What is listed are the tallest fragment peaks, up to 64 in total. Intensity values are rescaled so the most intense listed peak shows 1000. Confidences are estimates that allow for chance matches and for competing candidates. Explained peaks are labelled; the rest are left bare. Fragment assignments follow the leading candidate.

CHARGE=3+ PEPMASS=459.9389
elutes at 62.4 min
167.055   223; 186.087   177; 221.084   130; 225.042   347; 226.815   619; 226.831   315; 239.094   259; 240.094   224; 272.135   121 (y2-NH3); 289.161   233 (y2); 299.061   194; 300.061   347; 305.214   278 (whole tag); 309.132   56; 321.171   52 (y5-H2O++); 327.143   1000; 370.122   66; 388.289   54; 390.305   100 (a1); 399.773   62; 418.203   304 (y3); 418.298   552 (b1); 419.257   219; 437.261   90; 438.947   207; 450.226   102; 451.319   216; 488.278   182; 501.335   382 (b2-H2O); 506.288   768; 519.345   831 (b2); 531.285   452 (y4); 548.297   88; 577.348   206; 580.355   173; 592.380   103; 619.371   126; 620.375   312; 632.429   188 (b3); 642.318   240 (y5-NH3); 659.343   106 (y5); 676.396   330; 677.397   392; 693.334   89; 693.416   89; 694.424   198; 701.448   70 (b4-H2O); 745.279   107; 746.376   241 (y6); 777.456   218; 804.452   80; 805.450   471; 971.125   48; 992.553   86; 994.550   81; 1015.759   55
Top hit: (tmtpro)-LTLSQIENR
Assignment confidence: 99%
Modifications: a TMTpro tag on the N-terminus
Chemical formula: C53[13C]7H105N15[15N]2O19
Precursor error: +0.0 ppm
Bonds covered: 7 of 8
From protein: Stress response protein (yhbH, Q6MR69)
Protein positions: 342-350
Measured neutral mass: 1376.795 Da
Order not shown by the fragments: N8-R9

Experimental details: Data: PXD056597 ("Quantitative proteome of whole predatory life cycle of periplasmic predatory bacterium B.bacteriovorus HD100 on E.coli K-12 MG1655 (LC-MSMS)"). The sample material stems from Bdellovibrio bacteriovorus HD100. Recorded for this sample: strain: HD100 and K-12 MG1655; material: cell pellet; genotype: wild type; medium: Ca/HEPES buffer. Proteins were proteolysed with trypsin. Data acquired on Orbitrap Fusion Lumos.